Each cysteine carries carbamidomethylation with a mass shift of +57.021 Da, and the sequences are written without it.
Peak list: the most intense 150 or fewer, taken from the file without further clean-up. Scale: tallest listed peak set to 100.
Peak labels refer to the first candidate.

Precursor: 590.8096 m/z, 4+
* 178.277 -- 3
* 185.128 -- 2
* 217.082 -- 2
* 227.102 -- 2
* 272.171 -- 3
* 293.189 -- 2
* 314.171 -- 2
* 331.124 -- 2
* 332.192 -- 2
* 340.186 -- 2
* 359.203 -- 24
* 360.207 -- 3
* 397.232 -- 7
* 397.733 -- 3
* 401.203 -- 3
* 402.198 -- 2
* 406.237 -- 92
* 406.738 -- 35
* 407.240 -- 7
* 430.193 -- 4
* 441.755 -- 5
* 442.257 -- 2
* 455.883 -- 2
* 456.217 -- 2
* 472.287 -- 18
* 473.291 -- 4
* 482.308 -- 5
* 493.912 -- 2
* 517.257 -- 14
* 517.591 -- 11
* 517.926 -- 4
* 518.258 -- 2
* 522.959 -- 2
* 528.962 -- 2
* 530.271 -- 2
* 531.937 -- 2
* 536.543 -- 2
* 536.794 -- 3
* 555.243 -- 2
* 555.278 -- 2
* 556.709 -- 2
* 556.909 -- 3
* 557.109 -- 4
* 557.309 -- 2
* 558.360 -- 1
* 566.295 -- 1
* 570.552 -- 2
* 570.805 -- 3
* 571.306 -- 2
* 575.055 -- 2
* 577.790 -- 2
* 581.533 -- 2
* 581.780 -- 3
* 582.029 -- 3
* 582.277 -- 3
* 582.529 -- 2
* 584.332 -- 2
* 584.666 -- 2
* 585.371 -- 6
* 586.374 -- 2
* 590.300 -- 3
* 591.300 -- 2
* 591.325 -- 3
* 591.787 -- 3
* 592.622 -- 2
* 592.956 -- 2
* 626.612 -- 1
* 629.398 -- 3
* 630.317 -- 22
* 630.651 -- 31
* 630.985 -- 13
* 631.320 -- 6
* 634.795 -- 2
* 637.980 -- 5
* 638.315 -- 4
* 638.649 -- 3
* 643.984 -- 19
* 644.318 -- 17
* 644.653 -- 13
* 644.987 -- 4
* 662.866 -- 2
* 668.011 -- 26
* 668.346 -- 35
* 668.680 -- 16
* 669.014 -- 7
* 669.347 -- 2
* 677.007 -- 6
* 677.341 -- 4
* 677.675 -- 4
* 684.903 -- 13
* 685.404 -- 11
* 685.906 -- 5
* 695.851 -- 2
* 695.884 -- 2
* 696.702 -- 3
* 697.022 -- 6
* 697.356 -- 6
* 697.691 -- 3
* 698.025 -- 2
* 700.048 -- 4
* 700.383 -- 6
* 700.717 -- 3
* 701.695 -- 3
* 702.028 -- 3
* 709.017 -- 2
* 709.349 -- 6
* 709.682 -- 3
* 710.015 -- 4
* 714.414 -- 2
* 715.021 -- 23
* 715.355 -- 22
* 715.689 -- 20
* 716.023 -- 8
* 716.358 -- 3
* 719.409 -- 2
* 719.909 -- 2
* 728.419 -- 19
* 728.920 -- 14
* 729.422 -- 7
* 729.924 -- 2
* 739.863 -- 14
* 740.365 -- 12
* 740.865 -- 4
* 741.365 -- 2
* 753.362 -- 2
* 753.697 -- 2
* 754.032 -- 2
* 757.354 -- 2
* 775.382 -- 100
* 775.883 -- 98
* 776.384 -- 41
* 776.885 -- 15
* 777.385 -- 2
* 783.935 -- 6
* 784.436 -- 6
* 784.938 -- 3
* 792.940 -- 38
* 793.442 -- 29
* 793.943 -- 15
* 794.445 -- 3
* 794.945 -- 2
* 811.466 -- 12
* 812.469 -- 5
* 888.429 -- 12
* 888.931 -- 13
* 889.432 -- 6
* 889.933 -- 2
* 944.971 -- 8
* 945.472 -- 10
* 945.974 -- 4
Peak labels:
| m/z | ion |
|---|---|
| 272.171 | y2 |
| 359.203 | y3 |
| 472.287 | y4 |
| 585.371 | y5 |
| 293.189 | y5²⁺ |
| 714.414 | y6 |
| 811.466 | y7 |
| 406.237 | y7²⁺ |
| 441.755 | y8²⁺ |
| 634.795 | b10²⁺ |
| 455.883 | b11³⁺ |
| 739.863 | b12²⁺ |
| 775.382 | b13²⁺ |
| 517.257 | b13³⁺ |
| 888.429 | b15²⁺ |
| 592.622 | b15³⁺ |
| 944.971 | b16²⁺ |
| 630.317 | b16³⁺ |
| 668.011 | b17³⁺ |
| 697.022 | b18³⁺ |
| 397.232 | y7-H2O²⁺ |
| 185.128 | int(LA) |
| 227.102 | int(PE) |
| 340.186 | int(PEL) |
| 360.207 | y3 isotope |
| 397.733 | y7-H2O²⁺ isotope |
| 406.738 | y7²⁺ isotope |
| 407.240 | y7²⁺ 2nd isotope |
| 442.257 | y8²⁺ isotope |
| 456.217 | b11³⁺ isotope |
| 473.291 | y4 isotope |
| 517.591 | b13³⁺ isotope |
| 517.926 | b13³⁺ 2nd isotope |
| 518.258 | b13³⁺ 3rd isotope |
| 586.374 | y5 isotope |
| 592.956 | b15³⁺ isotope |
| 630.651 | b16³⁺ isotope |
| 630.985 | b16³⁺ 2nd isotope |
| 631.320 | b16³⁺ 3rd isotope |
| 668.346 | b17³⁺ isotope |
| 668.680 | b17³⁺ 2nd isotope |
| 669.014 | b17³⁺ 3rd isotope |
| 697.356 | b18³⁺ isotope |
| 697.691 | b18³⁺ 2nd isotope |
| 698.025 | b18³⁺ 3rd isotope |
| 740.365 | b12²⁺ isotope |
| 740.865 | b12²⁺ 2nd isotope |
| 741.365 | b12²⁺ 3rd isotope |
| 775.883 | b13²⁺ isotope |
| 776.384 | b13²⁺ 2nd isotope |
| 776.885 | b13²⁺ 3rd isotope |
| 812.469 | y7 isotope |
| 888.931 | b15²⁺ isotope |
| 889.432 | b15²⁺ 2nd isotope |
| 889.933 | b15²⁺ 3rd isotope |
| 945.472 | b16²⁺ isotope |
| 945.974 | b16²⁺ 2nd isotope |
Likeliest peptide: NGREVM[Oxidation]DRFFPLAPELLSPR (90%)
Calculated mass: 2359.2107 Da
Error: -0.6 ppm
Bonds covered: 9 of 19
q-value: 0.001

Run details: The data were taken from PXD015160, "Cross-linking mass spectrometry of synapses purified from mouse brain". The sample under study is from Mus musculus. Recorded for this sample: material: hippocampal synaptosomes; treatment: DSSO cross-linking. Digestion enzyme: trypsin. Instrument = LTQ Orbitrap; fragmentation = CID.